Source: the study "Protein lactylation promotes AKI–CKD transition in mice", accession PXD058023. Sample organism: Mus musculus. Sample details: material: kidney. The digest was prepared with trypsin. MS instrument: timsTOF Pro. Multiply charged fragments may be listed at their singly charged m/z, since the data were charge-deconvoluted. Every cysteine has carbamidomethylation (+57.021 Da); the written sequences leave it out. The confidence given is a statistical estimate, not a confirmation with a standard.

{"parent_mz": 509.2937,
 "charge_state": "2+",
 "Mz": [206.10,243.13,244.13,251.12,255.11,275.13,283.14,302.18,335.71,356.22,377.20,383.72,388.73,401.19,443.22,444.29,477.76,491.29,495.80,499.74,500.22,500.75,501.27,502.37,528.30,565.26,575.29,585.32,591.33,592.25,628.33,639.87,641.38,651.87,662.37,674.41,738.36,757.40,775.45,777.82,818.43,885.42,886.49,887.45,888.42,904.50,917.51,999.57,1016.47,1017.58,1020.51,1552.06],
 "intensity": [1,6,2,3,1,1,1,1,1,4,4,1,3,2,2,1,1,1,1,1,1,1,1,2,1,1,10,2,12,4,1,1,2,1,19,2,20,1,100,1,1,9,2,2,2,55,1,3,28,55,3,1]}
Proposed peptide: IELAK(hib)TEK - strong, 90%
PTMs: hydroxyisobutyrylation on K5
Elemental formula: C45H80N10O16
Precursor mass error: -2.5 ppm
Bonds covered: 5 of 7
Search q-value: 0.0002
Order taken from the database: T6-K8
What each peak is: y6 775.45; precursor 1017.58; y7 904.50; y5 662.37; y4 591.33; b2 243.13; b3 356.22; y3 377.20; y7-H2O 886.49; b5 641.38; int. ELAK(hib) 528.30